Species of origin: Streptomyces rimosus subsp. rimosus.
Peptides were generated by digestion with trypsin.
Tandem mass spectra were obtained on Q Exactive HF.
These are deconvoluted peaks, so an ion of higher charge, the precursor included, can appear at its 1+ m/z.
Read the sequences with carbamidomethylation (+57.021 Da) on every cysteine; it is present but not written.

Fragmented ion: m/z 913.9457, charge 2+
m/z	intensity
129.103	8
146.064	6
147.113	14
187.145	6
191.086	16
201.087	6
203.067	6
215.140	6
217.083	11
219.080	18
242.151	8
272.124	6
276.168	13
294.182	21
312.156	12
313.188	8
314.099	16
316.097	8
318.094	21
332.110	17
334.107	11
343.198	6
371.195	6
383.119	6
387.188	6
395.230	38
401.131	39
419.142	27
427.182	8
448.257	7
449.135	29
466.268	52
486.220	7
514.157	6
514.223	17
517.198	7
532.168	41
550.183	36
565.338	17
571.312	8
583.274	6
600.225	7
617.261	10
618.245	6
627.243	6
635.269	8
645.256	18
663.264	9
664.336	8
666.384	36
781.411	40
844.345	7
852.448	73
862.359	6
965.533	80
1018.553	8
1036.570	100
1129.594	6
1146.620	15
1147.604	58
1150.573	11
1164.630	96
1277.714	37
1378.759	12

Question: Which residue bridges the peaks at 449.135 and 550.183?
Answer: The peaks are 101.048 apart, matching threonine (T) with residue mass 101.048.

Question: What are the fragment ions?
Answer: 129.10 -> y1-H2O | 147.11 -> y1 | 187.15 -> internal-TI-CO | 191.09 -> a2 | 203.07 -> internal-SD | 215.14 -> internal-TI | 217.08 -> internal-DT | 219.08 -> b2 | 242.15 -> internal-IQ | 294.18 -> y2 | 313.19 -> internal-IQA | 314.10 -> internal-DDT-H2O | 316.10 -> b3-H2O | 318.09 -> internal-SDD | 332.11 -> internal-DDT | 334.11 -> b3 | 343.20 -> internal-TIQ | 371.20 -> internal-ALAD | 387.19 -> internal-ADTV | 395.23 -> y3 | 419.14 -> internal-SDDT | 448.26 -> y4-H2O | 449.14 -> b4 | 466.27 -> y4 | 532.17 -> b5-H2O | 550.18 -> b5 | 565.34 -> y5 | 635.27 -> a6 | 645.26 -> b6-H2O | 663.26 -> b6 | 666.38 -> y6 | 781.41 -> y7 | 844.35 -> b8-H2O | 852.45 -> y8 | 862.36 -> b8 | 965.53 -> y9 | 1018.55 -> y10-H2O | 1036.57 -> y10 | 1146.62 -> y11-H2O | 1147.60 -> y11-NH3 | 1164.63 -> y11 | 1277.71 -> y12 | 1378.76 -> y13

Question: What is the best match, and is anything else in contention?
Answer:
* MSDDTIQALADTVATFK	near certain